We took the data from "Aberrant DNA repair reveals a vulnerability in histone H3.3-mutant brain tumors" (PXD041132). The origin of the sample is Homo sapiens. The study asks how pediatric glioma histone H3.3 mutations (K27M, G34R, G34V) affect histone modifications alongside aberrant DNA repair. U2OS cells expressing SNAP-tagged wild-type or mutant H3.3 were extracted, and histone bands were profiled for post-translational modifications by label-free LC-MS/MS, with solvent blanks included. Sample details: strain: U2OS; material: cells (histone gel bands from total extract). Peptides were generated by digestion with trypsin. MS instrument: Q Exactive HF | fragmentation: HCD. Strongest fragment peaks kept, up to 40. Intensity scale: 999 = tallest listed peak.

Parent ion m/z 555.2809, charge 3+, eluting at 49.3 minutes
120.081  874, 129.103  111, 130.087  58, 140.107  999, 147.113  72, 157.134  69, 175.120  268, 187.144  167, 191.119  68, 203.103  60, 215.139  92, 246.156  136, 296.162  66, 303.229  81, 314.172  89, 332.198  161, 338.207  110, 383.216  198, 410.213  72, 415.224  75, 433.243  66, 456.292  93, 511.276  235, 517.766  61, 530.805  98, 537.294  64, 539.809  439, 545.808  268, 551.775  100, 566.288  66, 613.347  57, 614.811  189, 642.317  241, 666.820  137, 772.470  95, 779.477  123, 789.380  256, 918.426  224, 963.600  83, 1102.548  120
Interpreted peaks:
175.120	y1 +R
246.156	y2 +A
383.216	y3 +H
511.276	y4 +Q
642.317	y5 +M
789.380	y6 +F
918.426	y7 +E
1102.548	y8 +K(+56.03)
551.775	y8²⁺
666.820	y10²⁺ +TE
332.198	b2 +FK(+56.03)
433.243	b3 +T
296.162	EK(+56.03)-H2O internal
314.172	EK(+56.03) internal
120.081	imm F
Sequence: FK(+56.03)TEK(+56.03)EFMQHAR
Confidence: 0.90
PTMs: propionylation on K2 and propionylation on K5
Elemental formula: C75H114N20O21S
Error: +1.2 ppm
Matched intensity: 46%
Cleavages seen: 10 of 11
Protein: Large ribosomal subunit protein mL45 (MRPL45, Q9BRJ2)
Species: Homo sapiens
Precursor neutral mass: 1662.821 Da
Stretches of unproven order: F1-K2